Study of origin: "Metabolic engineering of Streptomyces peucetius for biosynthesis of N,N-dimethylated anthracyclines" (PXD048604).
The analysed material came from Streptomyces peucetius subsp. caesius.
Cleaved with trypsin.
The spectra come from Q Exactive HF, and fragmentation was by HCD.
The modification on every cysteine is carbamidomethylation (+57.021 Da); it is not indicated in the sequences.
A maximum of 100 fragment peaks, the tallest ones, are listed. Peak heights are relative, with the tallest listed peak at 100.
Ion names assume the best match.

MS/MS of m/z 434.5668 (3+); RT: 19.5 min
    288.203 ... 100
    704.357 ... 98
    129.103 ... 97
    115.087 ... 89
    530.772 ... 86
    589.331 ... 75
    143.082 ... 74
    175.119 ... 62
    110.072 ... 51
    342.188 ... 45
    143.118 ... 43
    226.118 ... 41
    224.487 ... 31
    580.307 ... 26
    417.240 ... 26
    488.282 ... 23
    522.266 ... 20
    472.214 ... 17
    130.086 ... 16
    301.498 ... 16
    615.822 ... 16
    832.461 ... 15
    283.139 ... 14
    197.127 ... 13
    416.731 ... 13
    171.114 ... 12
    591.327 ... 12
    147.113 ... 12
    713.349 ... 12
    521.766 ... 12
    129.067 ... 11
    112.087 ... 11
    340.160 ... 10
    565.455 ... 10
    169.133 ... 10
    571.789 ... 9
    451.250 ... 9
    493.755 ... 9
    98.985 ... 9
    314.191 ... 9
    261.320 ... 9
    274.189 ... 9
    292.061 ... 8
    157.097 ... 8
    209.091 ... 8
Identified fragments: y1 (175.12) | y2 (288.20) | y4 (488.28) | y5 (589.33) | y6 (704.36) | y7 (832.46) | y7^2 (416.73) | y10^2 (530.77) | y11^2 (580.31) | y12^2 (615.82) | b2 (143.08) | b8 (713.35) | y9-NH3^2 (493.76) | y10-H2O^2 (521.77) | y10-NH3^2 (522.27) | y11-NH3^2 (571.79) | a2 (115.09) | int. VG-CO (129.10) | int. AV-CO (143.12) | int. VG (157.10) | int. AV (171.11) | Imm-R-NH3 (112.09)
Proposed sequence: AAVGGNKDTAEIR
Estimated probability: 99%
Modified residues: none
Formula: C53H92N18O20
Monoisotopic mass: 1300.6735 Da
Error: +3.9 ppm
Bonds covered: 9 of 12
Order taken from the database: G4-N6, A10-E11